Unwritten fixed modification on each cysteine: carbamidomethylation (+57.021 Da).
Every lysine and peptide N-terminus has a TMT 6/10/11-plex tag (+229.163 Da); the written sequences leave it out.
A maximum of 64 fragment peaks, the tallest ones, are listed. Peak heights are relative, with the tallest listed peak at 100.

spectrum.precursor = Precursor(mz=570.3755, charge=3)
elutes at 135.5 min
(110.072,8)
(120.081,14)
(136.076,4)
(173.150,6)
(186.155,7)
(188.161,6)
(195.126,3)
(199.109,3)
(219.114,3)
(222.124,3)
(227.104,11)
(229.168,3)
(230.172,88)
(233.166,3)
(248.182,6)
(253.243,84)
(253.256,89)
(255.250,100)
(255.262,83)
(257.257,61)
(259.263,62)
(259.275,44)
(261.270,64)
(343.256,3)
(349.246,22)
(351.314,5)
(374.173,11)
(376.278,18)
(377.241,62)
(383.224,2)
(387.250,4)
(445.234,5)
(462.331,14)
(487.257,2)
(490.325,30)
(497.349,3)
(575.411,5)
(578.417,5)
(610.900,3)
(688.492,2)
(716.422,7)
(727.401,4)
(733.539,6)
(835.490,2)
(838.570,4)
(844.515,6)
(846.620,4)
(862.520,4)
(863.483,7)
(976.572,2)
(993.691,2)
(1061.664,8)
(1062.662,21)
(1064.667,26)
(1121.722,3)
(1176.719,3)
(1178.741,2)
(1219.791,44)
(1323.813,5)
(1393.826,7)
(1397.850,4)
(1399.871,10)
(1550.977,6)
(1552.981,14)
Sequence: FIPEFIKK, 99%
Calculated mass: 1708.0896 Da | Explained intensity: 30% | Backbone bonds with an ion: 6 of 7 | Measured neutral mass: 1708.105 Da
Explained peaks:
(110.072,8) [unassigned]
(120.081,14) [imm. F]
(136.076,4) [unassigned]
(173.150,6) [unassigned]
(186.155,7) [unassigned]
(188.161,6) [unassigned]
(195.126,3) [unassigned]
(199.109,3) [unassigned]
(219.114,3) [unassigned]
(222.124,3) [unassigned]
(227.104,11) [unassigned]
(229.168,3) [unassigned]
(230.172,88) [whole tag]
(233.166,3) [unassigned]
(248.182,6) [unassigned]
(253.243,84) [unassigned]
(253.256,89) [unassigned]
(255.250,100) [unassigned]
(255.262,83) [unassigned]
(257.257,61) [unassigned]
(259.263,62) [unassigned]
(259.275,44) [unassigned]
(261.270,64) [unassigned]
(343.256,3) [unassigned]
(349.246,22) [a1+]
(351.314,5) [unassigned]
(374.173,11) [int(PEF)]
(376.278,18) [y1+]
(377.241,62) [b1+]
(383.224,2) [unassigned]
(387.250,4) [unassigned]
(445.234,5) [unassigned]
(462.331,14) [a2+]
(487.257,2) [int(IPEF)]
(490.325,30) [b2+]
(497.349,3) [y4++]
(575.411,5) [unassigned]
(578.417,5) [unassigned]
(610.900,3) [unassigned]
(688.492,2) [unassigned]
(716.422,7) [b4+]
(727.401,4) [unassigned]
(733.539,6) [y2+]
(835.490,2) [a5+]
(838.570,4) [unassigned]
(844.515,6) [int(PEFIK)]
(846.620,4) [y3+]
(862.520,4) [unassigned]
(863.483,7) [b5+]
(976.572,2) [b6+]
(993.691,2) [y4+]
(1061.664,8) [unassigned]
(1062.662,21) [unassigned]
(1064.667,26) [unassigned]
(1121.722,3) [unassigned]
(1176.719,3) [unassigned]
(1178.741,2) [unassigned]
(1219.791,44) [y6+]
(1323.813,5) [unassigned]
(1393.826,7) [unassigned]
(1397.850,4) [unassigned]
(1399.871,10) [unassigned]
(1550.977,6) [unassigned]
(1552.981,14) [unassigned]

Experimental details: Species sampled: Mytilus galloprovincialis. Experimental condition: material: oocytes; multiplexed conditions: seawater control, DMSO 1.5 M, ethylene glycol 1.5 M, each cryoprotectant with flash freezing or monitored slow freezing; fraction: 8. Digestion: trypsin. MS used: LTQ Orbitrap Elite.